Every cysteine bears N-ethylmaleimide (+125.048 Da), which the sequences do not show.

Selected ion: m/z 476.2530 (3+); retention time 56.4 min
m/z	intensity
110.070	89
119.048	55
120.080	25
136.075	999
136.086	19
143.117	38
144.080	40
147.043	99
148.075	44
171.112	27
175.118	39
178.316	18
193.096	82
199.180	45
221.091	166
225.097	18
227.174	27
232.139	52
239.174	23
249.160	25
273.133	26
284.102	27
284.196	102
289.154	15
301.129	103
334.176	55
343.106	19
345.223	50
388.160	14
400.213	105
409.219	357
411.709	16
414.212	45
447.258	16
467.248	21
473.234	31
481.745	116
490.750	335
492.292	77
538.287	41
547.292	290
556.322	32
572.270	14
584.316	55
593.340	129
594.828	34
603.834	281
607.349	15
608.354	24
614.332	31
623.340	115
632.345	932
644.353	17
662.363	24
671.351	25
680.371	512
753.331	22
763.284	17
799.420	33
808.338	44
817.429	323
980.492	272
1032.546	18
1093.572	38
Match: YGLIYHSTFIGR
Match confidence: almost certain, 99%
Calculated mass: 1425.7405 Da
Cleavages seen: 11 of 11
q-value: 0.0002
Observed mass: 1425.737 Da
Order not fixed by the main ion series: none
Explained peaks:
175.118  y1 +R
232.139  y2 +G
345.223  y3 +I
492.292  y4 +F
593.340  y5 +T
680.371  y6 +S
817.429  y7 +H
409.219  y7^2+
980.492  y8 +Y
490.750  y8^2+
1093.572  y9 +I
547.292  y9^2+
603.834  y10^2+ +L
632.345  y11^2+ +G
221.091  b2 +YG
334.176  b3 +L
447.258  b4 +I
662.363  y6-18
799.420  y7-18
400.213  y7-18^2+
481.745  y8-18^2+
538.287  y9-18^2+
594.828  y10-18^2+
623.340  y11-18^2+
193.096  a2
143.117  internal-GL-28
171.112  internal-GL
199.180  internal-LI-28
225.097  internal-HS
227.174  internal-LI
273.133  internal-YH-28
284.196  internal-GLI
301.129  internal-YH
388.160  internal-YHS
414.212  internal-IYH
110.070  imm H
120.080  imm F
136.075  imm Y

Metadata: The study covers Yarrowia lipolytica and Rhodotorula toruloides. Recorded for this sample: strain: IFO0880; material: cells; method: label-free data-dependent acquisition, Orbitrap Fusion Lumos. Peptides were generated by digestion with trypsin. The experiment used HCD for fragmentation.